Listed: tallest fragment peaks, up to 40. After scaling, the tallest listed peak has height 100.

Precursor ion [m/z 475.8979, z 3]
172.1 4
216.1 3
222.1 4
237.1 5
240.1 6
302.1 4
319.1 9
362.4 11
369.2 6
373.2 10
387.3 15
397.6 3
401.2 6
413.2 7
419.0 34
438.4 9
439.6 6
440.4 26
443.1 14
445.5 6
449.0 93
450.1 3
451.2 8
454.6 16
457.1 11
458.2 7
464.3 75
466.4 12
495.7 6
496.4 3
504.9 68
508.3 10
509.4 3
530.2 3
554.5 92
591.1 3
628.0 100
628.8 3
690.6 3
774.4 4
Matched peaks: 628.0: y11++, 554.5: y10++, 504.9: y9++, 419.0: y11+++, 440.4: y8++, 362.4: y6++, 457.1: y12+++, 508.3: y4, 319.1: b3, 451.2: y3, 401.2: b4-NH3, 172.1: b2, 302.1: b3-NH3, 530.2: b5-NH3, 509.4: y4 13C
Peptide call: GNM[Oxidation]VEGVSKGFER [near certain]
Modified residues: oxidation on M3
Matched intensity: 55%
Source protein: Large ribosomal subunit protein uL6 (rplF, P46898)
Residues: 74-86
Specificity: one end was not made by the enzyme
Stretches of unproven order: G6-V7, S8-K9, F11-R13

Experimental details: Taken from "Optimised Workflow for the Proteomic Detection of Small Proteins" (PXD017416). Taxonomy: Bacillus subtilis subsp. subtilis str. 168. Recorded for this sample: strain: 168 trp+; material: cells (intracellular proteins); extract: Arg-C digest; method: LTQ Orbitrap Elite, CID. Ions fragmented via CID. The fragment scans are low resolution (about ±0.5 m/z).